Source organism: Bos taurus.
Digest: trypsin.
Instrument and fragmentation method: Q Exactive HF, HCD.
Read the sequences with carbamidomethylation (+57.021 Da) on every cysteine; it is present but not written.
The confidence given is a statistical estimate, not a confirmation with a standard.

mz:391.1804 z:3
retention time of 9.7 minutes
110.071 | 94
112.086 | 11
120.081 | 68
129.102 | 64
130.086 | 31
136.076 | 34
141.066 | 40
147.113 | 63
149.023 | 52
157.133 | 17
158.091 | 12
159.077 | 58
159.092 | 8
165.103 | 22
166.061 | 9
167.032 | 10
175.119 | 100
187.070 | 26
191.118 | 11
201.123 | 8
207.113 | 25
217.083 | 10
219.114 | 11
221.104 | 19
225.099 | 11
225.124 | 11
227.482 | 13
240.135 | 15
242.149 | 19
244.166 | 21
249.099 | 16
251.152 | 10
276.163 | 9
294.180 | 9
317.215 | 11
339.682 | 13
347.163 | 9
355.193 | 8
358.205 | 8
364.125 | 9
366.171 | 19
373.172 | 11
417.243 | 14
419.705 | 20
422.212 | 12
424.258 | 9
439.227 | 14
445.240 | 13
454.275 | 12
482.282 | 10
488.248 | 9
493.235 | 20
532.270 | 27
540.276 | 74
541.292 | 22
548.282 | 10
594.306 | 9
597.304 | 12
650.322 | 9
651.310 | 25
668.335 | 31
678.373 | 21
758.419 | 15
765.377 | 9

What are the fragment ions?
110.07 imm(H), 120.08 imm(F), 129.10 y1-18, 130.09 y1-17, 147.11 y1, 159.08 a2, 187.07 b2, 317.22 y3, 339.68 y6^2+, 419.71 y7^2+, 454.28 y4, 493.24 y8^2+, 678.37 y6

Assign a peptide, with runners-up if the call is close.
1. GEFCHSHGIK (99%)

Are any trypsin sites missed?
None present.

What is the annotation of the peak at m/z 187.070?
It is b2 at m/z 187.070: the first 2 residues (GE), charge 1+.